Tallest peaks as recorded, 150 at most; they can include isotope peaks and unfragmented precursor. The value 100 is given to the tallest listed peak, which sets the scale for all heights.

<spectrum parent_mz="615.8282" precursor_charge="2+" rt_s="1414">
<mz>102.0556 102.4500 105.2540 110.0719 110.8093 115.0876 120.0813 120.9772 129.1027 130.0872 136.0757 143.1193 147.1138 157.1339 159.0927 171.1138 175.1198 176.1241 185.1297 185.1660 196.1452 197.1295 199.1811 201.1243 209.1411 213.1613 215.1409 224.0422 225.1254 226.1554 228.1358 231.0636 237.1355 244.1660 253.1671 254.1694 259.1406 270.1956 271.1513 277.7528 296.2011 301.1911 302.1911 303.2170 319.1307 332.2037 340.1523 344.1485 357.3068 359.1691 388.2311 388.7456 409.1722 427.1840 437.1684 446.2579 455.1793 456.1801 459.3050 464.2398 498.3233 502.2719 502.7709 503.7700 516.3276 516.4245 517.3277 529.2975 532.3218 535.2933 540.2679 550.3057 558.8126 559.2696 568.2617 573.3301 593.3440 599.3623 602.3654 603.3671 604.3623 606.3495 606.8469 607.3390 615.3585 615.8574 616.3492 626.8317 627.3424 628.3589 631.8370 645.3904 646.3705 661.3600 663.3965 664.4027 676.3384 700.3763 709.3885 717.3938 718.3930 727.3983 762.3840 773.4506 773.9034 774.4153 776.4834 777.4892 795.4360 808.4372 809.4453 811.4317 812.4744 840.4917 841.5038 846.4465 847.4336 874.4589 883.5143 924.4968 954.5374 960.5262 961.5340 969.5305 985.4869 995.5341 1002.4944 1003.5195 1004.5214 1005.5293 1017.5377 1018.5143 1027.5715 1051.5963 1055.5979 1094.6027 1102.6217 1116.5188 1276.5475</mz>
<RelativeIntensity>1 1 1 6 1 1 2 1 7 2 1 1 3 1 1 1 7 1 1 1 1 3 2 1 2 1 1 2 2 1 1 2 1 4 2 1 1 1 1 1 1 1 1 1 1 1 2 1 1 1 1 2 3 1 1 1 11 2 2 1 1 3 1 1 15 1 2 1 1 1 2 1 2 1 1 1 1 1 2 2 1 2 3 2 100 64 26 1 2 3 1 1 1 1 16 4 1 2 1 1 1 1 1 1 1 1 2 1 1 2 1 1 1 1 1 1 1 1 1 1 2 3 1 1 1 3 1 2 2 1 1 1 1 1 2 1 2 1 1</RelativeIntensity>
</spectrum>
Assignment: [-18.0106]-EIDDLFGGRVK
Estimated probability: 0.75
Competing matches: something else (prob. 0.25)
Measured neutral mass: 1229.642 Da
Peak annotations:
* 102.0556 = imm(E)
* 120.0813 = imm(F)
* 129.1027 = y1-H2O
* 130.0872 = y1-NH3
* 147.1138 = y1
* 197.1295 = a2
* 225.1254 = b2
* 271.1513 = internal GGR
* 332.2037 = y6++
* 340.1523 = b3
* 344.1485 = internal IDD
* 388.7456 = y7++
* 427.1840 = a4
* 437.1684 = b4-H2O
* 446.2579 = y8++
* 455.1793 = b4
* 456.1801 = b4 isotope
* 459.3050 = y4
* 503.7700 = y9++
* 516.3276 = y5
* 517.3277 = y5 isotope
* 540.2679 = a5
* 568.2617 = b5
* 646.3705 = y6-NH3
* 663.3965 = y6
* 664.4027 = y6 isotope
* 776.4834 = y7
* 777.4892 = y7 isotope
* 985.4869 = b9

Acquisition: The sample derives from Acididesulfobacillus acetoxydans. Sample details: strain: DSM 29876; material: cells; medium: anoxic basal medium with glycerol and yeast extract; time: mid-exponential phase; treatment: nitrate as electron acceptor (20 mM nitrate). Peptides were generated by digestion with trypsin. Recorded with HCD fragmentation (instrument: Orbitrap Exploris 480).